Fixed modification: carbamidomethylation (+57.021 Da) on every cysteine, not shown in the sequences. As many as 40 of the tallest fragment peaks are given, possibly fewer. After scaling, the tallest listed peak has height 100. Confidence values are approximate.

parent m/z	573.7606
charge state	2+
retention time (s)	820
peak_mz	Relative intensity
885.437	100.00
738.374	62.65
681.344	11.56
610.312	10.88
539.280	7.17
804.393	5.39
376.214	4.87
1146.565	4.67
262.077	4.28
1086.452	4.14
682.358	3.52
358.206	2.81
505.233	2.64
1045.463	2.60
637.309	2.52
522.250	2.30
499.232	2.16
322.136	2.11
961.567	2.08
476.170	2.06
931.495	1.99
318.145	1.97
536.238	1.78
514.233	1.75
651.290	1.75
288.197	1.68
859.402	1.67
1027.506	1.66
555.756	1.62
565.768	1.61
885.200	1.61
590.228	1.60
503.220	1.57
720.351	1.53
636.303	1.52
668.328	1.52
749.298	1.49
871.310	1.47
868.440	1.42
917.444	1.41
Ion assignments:
mz,ion
376.21,y4
539.28,y5 +Y
610.31,y6 +A
681.34,y7 +A
738.37,y8 +G
885.44,y9 +F
1045.46,y10 +C
358.21,y4-H2O
522.25,y5-NH3
720.35,y8-H2O
514.23,y10-H2O++
590.23,b6-H2O
322.14,int. YGT
Proposed peptide: TCFGAAYGTAK
Probability: 0.99
Also possible: n/a
PTMs: only the fixed ones
Chemical formula: C50H75N13O16S
Precursor mass error: -9.5 ppm
Share of listed intensity explained: 78%
Order taken from the database: G8-K11

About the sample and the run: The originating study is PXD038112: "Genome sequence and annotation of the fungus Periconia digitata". The origin of the sample is Periconia digitata. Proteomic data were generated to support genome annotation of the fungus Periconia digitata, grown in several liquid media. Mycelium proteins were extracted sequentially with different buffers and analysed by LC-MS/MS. Recorded for this sample: strain: Y3 (CNCM I-4278); material: mycelium. Proteins were subjected to digestion with trypsin. Instrument for these spectra: timsTOF Pro.